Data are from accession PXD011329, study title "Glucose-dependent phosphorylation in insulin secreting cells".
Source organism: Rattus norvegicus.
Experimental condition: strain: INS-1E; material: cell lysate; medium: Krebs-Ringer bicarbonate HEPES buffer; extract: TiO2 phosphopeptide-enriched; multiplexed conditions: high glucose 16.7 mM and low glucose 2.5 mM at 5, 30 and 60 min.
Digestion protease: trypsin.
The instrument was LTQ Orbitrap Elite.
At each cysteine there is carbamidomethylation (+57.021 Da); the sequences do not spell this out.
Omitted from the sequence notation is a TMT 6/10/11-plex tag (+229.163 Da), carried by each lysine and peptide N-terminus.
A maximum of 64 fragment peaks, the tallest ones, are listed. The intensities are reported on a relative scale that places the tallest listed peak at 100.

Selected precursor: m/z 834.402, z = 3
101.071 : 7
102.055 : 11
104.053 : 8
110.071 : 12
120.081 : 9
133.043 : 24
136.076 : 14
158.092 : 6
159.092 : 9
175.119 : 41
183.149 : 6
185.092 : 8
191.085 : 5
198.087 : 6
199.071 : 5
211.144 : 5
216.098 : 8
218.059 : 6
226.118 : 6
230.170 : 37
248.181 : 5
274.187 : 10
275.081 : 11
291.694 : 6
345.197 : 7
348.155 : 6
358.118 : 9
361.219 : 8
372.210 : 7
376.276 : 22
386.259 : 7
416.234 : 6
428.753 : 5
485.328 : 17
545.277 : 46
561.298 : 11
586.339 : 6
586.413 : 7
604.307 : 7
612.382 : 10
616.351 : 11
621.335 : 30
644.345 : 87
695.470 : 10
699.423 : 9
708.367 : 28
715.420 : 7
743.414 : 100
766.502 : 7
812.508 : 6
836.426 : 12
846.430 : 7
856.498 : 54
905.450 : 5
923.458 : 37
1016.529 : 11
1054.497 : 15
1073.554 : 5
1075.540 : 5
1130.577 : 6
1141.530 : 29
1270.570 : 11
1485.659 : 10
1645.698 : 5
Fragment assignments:
175.119  y1 +R
274.187  y2 +V
361.219  y3 +S
621.335  y5 +PY
708.367  y6 +S
836.426  y7 +Q
923.458  y8 +S
1054.497  y9 +M
1141.530  y10 +S
1270.570  y11 +E
1485.659  y14 +GGT
1645.698  y15 +C
345.197  b1 +D
416.234  b2 +A
545.277  b3 +E
644.345  b4 +V
743.414  b5 +V
856.498  b6 +L
1016.529  b7 +C
1073.554  b8 +G
1130.577  b9 +G
158.092  y1-17
604.307  y5-17
905.450  y8-18
616.351  a4
715.420  a5
185.092  internal SP
198.087  internal SQ-18
216.098  internal SQ
218.059  internal CG
275.081  internal CGG
348.155  internal SPY
101.071  imm(Q)
102.055  imm(E)
104.053  imm(M)
133.043  imm(C(cam))
136.076  imm(Y)
230.170  cleaved tag
Rank 1: DAEVVLCGGTESMSQSPYSVR
Match probability: 99%
Modifications: only the fixed ones
Chemical formula: C101[13C]4H170N27[15N]O38S2
Backbone bonds with an ion: 19 of 20
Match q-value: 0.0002
Species: Rattus norvegicus
Measured neutral mass: 2500.184 Da
Stretches of unproven order: P17-Y18